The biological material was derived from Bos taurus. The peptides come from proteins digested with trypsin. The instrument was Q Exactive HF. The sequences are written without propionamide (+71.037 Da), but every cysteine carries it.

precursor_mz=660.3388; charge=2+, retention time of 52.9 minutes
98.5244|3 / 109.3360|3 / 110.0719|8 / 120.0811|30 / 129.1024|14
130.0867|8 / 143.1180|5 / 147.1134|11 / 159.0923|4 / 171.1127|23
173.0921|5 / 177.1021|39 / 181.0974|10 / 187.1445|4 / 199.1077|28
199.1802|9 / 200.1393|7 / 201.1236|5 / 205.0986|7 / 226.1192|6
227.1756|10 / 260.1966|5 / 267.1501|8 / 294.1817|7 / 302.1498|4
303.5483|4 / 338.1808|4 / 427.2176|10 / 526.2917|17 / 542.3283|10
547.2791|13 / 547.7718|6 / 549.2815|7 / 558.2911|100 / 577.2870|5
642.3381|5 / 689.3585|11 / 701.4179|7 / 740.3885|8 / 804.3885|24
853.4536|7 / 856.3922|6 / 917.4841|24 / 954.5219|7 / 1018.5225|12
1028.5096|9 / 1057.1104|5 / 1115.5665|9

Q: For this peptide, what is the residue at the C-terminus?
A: Lysine [K].

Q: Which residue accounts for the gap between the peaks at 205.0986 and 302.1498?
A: For a gap of 97.0512, the match is proline (P), with residue mass 97.0528.

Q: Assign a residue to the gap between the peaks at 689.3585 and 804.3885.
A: Gap: 115.0300 | Match: aspartate (D) | Residue mass: 115.0269

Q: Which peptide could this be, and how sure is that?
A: GFPTIDM(ox)GPQLK
Probability correct: 0.99
Not ruled out: n/a

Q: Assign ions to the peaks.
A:
147.1134	y1
260.1966	y2
542.3283	y5
689.3585	y6
804.3885	y7
917.4841	y8
1018.5225	y9
1115.5665	y10
558.2911	y10++
205.0986	b2
302.1498	b3
129.1024	y1-H2O
130.0867	y1-NH3
740.3885	y7-CH4SO
954.5219	y9-CH4SO
526.2917	y10-CH4SO++
549.2815	y10-H2O++
177.1021	a2
171.1127	internal-PT-CO
181.0974	internal-PT-H2O
199.1077	internal-PT
226.1192	internal-PQ
427.2176	internal-PTID
120.0811	immonium F

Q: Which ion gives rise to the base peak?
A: The peak at m/z 558.2911 is y10++: the last 10 residues (PTIDMGPQLK), charge 2+.

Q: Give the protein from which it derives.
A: Receptor-type tyrosine-protein phosphatase delta (PTPRD, A0A3Q1LUB1), residues 124 to 135.

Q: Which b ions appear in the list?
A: b2 and b3.